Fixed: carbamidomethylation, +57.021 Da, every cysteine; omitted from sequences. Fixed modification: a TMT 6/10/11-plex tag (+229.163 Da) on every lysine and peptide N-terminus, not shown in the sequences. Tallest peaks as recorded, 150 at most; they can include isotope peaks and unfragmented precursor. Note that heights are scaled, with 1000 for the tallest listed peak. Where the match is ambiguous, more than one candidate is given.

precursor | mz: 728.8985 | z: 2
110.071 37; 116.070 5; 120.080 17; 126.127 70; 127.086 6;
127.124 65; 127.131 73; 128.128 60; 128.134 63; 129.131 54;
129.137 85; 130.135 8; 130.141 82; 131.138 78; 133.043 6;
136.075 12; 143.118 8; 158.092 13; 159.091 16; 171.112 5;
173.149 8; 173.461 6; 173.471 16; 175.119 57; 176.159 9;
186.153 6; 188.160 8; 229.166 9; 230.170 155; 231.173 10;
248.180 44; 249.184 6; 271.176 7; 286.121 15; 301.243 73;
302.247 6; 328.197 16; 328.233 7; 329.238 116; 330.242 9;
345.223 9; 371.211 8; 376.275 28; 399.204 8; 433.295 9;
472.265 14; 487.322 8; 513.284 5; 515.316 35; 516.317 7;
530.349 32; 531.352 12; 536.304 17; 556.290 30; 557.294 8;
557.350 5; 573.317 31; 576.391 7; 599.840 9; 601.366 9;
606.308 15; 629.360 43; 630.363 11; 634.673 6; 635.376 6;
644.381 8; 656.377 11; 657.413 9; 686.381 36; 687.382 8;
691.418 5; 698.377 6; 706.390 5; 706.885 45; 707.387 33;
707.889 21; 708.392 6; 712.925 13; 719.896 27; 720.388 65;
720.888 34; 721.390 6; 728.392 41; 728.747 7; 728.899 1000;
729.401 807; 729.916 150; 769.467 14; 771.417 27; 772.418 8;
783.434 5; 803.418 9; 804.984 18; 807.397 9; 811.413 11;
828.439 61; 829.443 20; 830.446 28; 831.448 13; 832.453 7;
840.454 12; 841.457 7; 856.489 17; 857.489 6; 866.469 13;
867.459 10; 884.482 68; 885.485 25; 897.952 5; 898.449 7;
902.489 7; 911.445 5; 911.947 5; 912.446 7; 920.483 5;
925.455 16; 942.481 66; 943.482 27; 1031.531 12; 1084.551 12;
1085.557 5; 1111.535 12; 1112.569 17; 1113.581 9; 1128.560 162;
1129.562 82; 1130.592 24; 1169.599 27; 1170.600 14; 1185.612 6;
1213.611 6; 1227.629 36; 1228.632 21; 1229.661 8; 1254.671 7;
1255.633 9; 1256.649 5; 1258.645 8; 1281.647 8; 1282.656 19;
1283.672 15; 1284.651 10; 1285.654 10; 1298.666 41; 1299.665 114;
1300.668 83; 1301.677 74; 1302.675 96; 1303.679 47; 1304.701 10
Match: VWNGPTPMGIR (0.99)
Modified residues: only the fixed ones
Formula: C63[13C]4H106N17[15N]O16S
Calculated mass: 1455.7859 Da
Bonds covered: 9 of 10
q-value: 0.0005
Source protein: Putative carbohydrate binding protein (CTHT_0019080, G0S2Z5)
Protein positions: 90-100
Protein's organism: Chaetomium thermophilum
Identified fragments: 175.119: y1 | 345.223: y3 | 573.317: y5 | 771.417: y7 | 828.439: y8 | 942.481: y9 | 1128.560: y10 | 329.238: b1 | 515.316: b2 | 629.360: b3 | 686.381: b4 | 783.434: b5 | 884.482: b6 | 1112.569: b8 | 1169.599: b9 | 158.092: y1-NH3 | 271.176: y2-NH3 | 328.197: y3-NH3 | 556.290: y5-NH3 | 811.413: y8-NH3 | 925.455: y9-NH3 | 1111.535: y10-NH3 | 866.469: b6-H2O | 867.459: b6-NH3 | 301.243: a1 | 487.322: a2 | 601.366: a3 | 856.489: a6 | 719.896: precursor-H2O²⁺ | 720.388: precursor-NH3²⁺ | 728.899: precursor²⁺ | 143.118: int. GI-CO | 171.112: int. GI | 286.121: int. PMG | 399.204: int. PMGI | 159.091: imm. W | 230.170: intact tag | 126.127: reporter ion | 127.124: reporter ion | 127.131: reporter ion | 128.128: reporter ion | 128.134: reporter ion | 129.131: reporter ion | 129.137: reporter ion | 130.135: reporter ion | 130.141: reporter ion | 131.138: reporter ion | 231.173: intact tag 13C | 302.247: a1 13C | 330.242: b1 13C | 516.317: b2 13C | 557.294: y5-NH3 13C | 630.363: b3 13C | 687.382: b4 13C | 720.888: precursor-NH3²⁺ 13C | 721.390: precursor-NH3²⁺ 13C2 | 729.401: precursor²⁺ 13C | 772.418: y7 13C | 829.443: y8 13C | 857.489: a6 13C | 885.485: b6 13C | 943.482: y9 13C | 1113.581: b8 13C | 1129.562: y10 13C | 1170.600: b9 13C

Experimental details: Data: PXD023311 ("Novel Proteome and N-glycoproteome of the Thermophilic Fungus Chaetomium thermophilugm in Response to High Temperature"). Taxonomy: Thermochaetoides thermophila. Sample conditions: strain: CGMCC 3.17990; material: mycelium; medium: CCM medium; time: 3 days growth; temperature: 30, 50 and 55 °C mixed in one TMT set; fraction: 16. Enzyme: trypsin. Instrument: Q Exactive Plus (fragmentation by HCD).